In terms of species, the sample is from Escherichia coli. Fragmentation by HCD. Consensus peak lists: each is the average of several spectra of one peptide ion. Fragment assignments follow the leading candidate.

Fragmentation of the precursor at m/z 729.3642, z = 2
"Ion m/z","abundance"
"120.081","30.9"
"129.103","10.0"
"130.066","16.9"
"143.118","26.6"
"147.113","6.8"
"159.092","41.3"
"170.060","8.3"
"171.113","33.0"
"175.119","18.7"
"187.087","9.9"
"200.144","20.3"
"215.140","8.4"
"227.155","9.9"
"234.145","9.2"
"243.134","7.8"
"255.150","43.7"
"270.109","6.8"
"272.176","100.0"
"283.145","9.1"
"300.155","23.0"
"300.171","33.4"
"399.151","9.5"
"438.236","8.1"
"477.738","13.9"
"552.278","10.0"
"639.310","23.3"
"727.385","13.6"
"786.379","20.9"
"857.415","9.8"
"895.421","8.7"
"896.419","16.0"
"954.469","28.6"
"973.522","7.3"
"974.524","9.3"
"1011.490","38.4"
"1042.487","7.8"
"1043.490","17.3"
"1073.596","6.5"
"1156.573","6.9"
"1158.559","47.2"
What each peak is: 147.113 is y1, 234.145 is y2, 438.236 is y4, 552.278 is y5, 639.310 is y6, 786.379 is y7, 857.415 is y8, 954.469 is y9, 477.738 is y9(2+), 1011.490 is y10, 1158.559 is y11, 300.171 is b2, 129.103 is y1-H2O, 272.176 is a2, 120.081 is imm. F, 159.092 is imm. W
Call: WLFGPAFSNGFSK
Match confidence: firm
Other contenders: none
Chemical formula: C72H96N16O17 | Matched intensity: 56% | Order taken from the database: W1-L2, G10-F11